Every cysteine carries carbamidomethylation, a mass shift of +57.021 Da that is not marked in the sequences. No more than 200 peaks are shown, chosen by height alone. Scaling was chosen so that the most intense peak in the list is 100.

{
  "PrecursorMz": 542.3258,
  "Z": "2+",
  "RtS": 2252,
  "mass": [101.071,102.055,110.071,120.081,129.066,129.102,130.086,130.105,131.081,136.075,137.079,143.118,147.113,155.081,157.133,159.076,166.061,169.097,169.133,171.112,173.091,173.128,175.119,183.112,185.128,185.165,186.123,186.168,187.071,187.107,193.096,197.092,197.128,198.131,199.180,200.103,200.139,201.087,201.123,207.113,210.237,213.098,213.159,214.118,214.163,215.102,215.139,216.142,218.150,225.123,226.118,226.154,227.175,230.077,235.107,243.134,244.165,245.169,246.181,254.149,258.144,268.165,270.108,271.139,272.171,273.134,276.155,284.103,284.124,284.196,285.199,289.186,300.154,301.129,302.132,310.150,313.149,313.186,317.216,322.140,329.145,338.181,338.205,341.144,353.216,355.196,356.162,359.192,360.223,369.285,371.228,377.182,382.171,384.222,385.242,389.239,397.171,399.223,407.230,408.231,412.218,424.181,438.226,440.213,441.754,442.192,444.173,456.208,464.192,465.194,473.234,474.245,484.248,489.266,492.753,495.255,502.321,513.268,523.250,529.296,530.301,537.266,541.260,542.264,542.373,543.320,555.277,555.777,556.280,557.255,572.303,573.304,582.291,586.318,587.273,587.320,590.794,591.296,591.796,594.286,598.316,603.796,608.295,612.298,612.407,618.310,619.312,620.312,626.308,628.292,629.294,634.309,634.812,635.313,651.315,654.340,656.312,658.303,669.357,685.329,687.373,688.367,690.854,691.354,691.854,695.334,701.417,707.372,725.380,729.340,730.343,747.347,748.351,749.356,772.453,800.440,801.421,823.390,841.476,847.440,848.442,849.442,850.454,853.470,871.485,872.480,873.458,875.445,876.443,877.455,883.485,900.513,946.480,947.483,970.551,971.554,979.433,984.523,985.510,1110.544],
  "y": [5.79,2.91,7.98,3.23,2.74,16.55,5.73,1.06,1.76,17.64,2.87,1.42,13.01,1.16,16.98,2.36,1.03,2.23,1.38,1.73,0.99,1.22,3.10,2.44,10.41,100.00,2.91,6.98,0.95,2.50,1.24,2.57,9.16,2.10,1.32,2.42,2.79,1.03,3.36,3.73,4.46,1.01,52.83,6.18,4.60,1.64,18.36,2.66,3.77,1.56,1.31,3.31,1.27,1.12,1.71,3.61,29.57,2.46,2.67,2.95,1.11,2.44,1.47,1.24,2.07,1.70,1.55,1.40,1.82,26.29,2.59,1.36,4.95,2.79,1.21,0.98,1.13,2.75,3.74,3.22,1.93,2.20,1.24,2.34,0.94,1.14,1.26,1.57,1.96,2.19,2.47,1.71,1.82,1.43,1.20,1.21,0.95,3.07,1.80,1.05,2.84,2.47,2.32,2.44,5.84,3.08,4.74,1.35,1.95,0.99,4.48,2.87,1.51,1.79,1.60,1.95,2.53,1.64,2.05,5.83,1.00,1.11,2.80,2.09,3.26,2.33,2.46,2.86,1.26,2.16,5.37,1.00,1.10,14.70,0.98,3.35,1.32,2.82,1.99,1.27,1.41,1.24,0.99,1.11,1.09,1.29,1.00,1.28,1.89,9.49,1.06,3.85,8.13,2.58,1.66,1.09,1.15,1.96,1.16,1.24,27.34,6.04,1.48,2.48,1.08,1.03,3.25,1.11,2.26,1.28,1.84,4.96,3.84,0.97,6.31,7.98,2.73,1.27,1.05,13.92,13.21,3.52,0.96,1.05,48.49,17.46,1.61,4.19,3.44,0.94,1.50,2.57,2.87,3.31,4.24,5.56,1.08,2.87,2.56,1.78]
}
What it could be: unidentified

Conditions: Sample species: Actinia fragacea. Sample conditions: material: nematocysts; extract: SDT buffer protein extract, trypsin digest. The proteins had been digested by trypsin. The instrument was Q Exactive HF.